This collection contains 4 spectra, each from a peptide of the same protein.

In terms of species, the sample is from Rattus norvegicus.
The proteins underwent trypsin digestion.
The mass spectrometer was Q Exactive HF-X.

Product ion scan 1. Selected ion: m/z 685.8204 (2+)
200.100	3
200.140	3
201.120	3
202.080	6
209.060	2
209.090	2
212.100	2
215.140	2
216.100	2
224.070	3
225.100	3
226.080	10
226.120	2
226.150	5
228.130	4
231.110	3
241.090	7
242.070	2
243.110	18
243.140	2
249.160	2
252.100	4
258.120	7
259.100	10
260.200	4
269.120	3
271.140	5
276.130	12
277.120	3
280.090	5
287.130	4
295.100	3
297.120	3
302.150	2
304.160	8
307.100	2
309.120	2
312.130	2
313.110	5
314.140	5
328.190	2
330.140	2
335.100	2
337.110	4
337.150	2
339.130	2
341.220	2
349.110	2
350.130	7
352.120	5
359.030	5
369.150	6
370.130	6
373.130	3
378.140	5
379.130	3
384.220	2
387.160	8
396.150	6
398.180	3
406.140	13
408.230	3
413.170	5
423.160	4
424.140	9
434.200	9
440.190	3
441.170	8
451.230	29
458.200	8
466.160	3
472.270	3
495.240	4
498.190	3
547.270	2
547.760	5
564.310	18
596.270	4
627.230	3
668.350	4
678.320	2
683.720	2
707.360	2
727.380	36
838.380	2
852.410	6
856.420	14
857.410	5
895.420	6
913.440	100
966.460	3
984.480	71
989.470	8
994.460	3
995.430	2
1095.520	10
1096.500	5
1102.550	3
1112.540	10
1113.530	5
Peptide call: GSNQAGEYIFER (firm, 99%)
Fragment annotation: a3 = 231.110 | b3-H2O = 241.090 | internal NQ = 243.110 | b3 = 259.100 | internal FE = 277.120 | y2-NH3 = 287.130 | y2 = 304.160 | internal SNQ-H2O = 312.130 | internal SNQ = 330.140 | b4-H2O = 369.150 | b4-NH3 = 370.130 | b4 = 387.160 | y3-NH3 = 434.200 | b5-H2O = 440.190 | b5-NH3 = 441.170 | y3 = 451.230 | b5 = 458.200 | b6-NH3 = 498.190 | y9-H2O^2 = 547.760 | y4 = 564.310 | b7-NH3 = 627.230 | y5 = 727.380 | y6 = 856.420 | y7-H2O = 895.420 | y7 = 913.440 | y8-H2O = 966.460 | y8 = 984.480 | y9-NH3 = 1095.520 | y9 = 1112.540

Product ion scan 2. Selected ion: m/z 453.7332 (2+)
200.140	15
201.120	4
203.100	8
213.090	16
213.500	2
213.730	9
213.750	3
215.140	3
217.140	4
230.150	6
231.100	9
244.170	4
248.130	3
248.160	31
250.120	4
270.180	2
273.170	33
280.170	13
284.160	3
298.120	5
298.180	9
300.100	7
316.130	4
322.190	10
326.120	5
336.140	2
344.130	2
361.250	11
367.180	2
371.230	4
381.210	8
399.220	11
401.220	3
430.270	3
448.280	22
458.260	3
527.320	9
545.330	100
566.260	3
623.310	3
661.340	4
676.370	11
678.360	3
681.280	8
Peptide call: ETMPSITK (firm, 99%)
Fragment annotation: a2 = 203.100 | b2-H2O = 213.090 | internal IT = 215.140 | y2-H2O = 230.150 | b2 = 231.100 | y2 = 248.160 | y5^2 = 273.170 | internal PSI = 298.180 | b3-H2O = 344.130 | y3 = 361.250 | y4-H2O = 430.270 | y4 = 448.280 | y5-H2O = 527.320 | y5 = 545.330 | y6 = 676.370

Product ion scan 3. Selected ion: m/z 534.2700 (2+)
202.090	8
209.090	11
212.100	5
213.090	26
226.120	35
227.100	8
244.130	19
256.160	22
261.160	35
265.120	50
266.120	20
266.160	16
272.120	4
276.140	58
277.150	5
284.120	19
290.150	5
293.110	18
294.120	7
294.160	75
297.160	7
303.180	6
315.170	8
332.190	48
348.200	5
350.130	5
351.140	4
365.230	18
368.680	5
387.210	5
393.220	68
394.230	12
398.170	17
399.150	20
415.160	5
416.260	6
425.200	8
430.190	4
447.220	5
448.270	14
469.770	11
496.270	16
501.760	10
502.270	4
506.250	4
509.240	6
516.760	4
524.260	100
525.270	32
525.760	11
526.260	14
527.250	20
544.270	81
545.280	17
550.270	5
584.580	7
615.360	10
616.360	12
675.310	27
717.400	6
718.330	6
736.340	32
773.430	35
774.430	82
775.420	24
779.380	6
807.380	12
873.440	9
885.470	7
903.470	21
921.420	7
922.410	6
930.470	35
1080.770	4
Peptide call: HGVVMPDANK (firm, 99%)
Fragment annotation: y2-NH3 = 244.130 | y2 = 261.160 | a3 = 266.160 | b3-H2O = 276.140 | b3 = 294.160 | y3-NH3 = 315.170 | y3 = 332.190 | a4 = 365.230 | b7^2 = 368.680 | b4 = 393.220 | internal MPDA = 415.160 | y4-NH3 = 430.190 | y4 = 447.220 | a5 = 496.270 | b5-H2O = 506.250 | b5 = 524.260 | prec-H2O^2 = 525.270 | prec-NH3^2 = 525.760 | y5-H2O = 526.260 | y5-NH3 = 527.250 | y5 = 544.270 | y6 = 675.310 | b7-H2O = 718.330 | b7 = 736.340 | a8 = 779.380 | b8 = 807.380 | y8 = 873.440 | b9 = 921.420 | y9 = 930.470

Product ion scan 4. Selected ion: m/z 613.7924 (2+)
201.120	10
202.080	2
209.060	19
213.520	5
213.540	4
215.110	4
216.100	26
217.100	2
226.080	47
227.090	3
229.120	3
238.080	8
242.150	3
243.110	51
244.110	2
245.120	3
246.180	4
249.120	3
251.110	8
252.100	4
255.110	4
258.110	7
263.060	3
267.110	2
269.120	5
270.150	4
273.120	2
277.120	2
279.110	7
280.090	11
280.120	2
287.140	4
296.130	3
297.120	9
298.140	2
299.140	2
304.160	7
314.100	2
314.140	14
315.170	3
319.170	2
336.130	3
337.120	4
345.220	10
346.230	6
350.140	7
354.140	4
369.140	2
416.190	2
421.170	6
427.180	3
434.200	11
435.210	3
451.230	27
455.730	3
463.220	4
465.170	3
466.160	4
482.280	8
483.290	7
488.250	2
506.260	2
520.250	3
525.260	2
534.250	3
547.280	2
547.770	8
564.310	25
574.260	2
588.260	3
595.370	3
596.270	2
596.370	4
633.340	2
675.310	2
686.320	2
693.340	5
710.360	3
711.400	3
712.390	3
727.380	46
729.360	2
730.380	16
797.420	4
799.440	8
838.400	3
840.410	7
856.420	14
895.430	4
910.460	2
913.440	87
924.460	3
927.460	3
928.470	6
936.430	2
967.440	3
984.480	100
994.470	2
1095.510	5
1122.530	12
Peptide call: NQAGEYIFER (firm, 99%)
Fragment annotation: a2 = 215.110 | b2-NH3 = 226.080 | b2 = 243.110 | internal AGE = 258.110 | internal FE = 277.120 | y2-NH3 = 287.140 | b3-H2O = 296.130 | b3-NH3 = 297.120 | y2 = 304.160 | b3 = 314.140 | b4-NH3 = 354.140 | internal AGEY = 421.170 | y3-NH3 = 434.200 | y3 = 451.230 | internal GEYI = 463.220 | y4-NH3 = 547.280 | y9-H2O^2 = 547.770 | y4 = 564.310 | y5-NH3 = 710.360 | y5 = 727.380 | y6-H2O = 838.400 | y6 = 856.420 | y7-H2O = 895.430 | y7 = 913.440 | y8-NH3 = 967.440 | y8 = 984.480 | y9-NH3 = 1095.510

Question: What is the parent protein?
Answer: Methylmalonate-semialdehyde/malonate-semialdehyde dehydrogenase [acylating], mitochondrial (Aldh6a1, Q02253).

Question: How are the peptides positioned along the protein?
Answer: ETMPSITK (158-165), GSNQAGEYIFER (261-272), NQAGEYIFER (263-272), HGVVMPDANK (289-298).

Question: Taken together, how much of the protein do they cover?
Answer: A total of 30 of 535 residues (6%).